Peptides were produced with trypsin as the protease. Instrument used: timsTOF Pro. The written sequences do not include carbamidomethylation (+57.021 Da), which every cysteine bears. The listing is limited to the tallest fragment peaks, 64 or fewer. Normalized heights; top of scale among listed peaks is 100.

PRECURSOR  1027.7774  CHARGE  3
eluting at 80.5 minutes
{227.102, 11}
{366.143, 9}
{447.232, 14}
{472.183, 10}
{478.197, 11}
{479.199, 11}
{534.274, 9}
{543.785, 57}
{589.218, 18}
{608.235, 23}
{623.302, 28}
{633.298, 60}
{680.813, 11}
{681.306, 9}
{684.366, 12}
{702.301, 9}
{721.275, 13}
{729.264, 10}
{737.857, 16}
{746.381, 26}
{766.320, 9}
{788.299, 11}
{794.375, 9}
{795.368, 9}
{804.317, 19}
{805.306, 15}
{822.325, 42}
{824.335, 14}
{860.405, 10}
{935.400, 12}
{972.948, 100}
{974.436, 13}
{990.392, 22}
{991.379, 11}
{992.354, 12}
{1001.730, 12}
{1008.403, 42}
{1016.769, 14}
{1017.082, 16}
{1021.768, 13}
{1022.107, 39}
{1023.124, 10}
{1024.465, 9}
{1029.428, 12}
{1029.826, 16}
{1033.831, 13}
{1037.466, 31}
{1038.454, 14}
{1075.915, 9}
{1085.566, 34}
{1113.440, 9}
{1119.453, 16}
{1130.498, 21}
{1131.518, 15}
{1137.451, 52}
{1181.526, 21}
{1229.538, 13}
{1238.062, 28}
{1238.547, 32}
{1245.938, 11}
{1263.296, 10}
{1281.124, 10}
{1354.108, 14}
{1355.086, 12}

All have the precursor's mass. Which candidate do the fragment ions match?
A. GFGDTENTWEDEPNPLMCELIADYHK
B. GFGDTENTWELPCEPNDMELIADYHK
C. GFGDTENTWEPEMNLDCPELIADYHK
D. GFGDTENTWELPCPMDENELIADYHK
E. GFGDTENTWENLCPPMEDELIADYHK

GFGDTENTWEPEMNLDCPELIADYHK, option C. Looking at matched b and y ions, we get 12 for A, 12 for B, 16 for C, 12 for D and 12 for E.

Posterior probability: 99%
Annotated peaks: 227.102 int EP | 447.232 y3+ | 472.183 int PEMN | 478.197 b5+ | 534.274 y9-H2O++ | 589.218 b6-H2O+ | 623.302 y10++ | 633.298 y5+ | 680.813 y11++ | 721.275 b7+ | 746.381 y6+ | 794.375 y13++ | 804.317 b8-H2O+ | 805.306 b8-NH3+ | 822.325 b8+ | 972.948 y16++ | 990.392 b9-H2O+ | 991.379 b9-NH3+ | 1008.403 b9+ | 1021.768 precursor-H2O+++ | 1022.107 precursor-NH3+++ | 1037.466 y17++ | 1085.566 y9+ | 1119.453 b10-H2O+ | 1130.498 y18++ | 1137.451 b10+ | 1229.538 y20-NH3++ | 1238.062 y20++